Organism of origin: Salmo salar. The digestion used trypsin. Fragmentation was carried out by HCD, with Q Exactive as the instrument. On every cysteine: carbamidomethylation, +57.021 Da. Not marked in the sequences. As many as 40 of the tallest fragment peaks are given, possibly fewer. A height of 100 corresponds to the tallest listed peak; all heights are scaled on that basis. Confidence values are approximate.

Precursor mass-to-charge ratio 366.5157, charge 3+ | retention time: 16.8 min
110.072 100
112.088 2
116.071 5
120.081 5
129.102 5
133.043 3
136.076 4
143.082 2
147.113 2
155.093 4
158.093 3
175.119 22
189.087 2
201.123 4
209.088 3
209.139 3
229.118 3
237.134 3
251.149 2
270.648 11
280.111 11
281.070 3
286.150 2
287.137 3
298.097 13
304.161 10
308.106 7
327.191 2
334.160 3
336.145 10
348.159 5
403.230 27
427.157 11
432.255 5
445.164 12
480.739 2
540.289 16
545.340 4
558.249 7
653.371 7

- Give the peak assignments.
  H immonium 110.072
R-NH3 immonium 112.088
F immonium 120.081
C(cam) immonium 133.043
y1-NH3 158.093
y1 175.119
int VE-CO 201.123
int HV-CO 209.139
int VE 229.118
int HV 237.134
int LH 251.149
y4++ 270.648
int CF-CO 280.111
y2-H2O 286.150
y2-NH3 287.137
b2 298.097
y2 304.161
int CF 308.106
y5++ 327.191
b5++ 348.159
y3 403.230
b3-H2O 427.157
b3 445.164
y7++ 480.739
y4 540.289
b4 558.249
y5 653.371

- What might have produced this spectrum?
  1) HCFLHVER: 0.99

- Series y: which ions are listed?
  y1, y2, y3, y4, y5 and y7.

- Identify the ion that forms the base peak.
  At m/z 110.072: H immonium, corresponding to the immonium ion of histidine.

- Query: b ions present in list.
  b2, b3, b4 and b5.

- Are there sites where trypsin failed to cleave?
  Zero missed sites.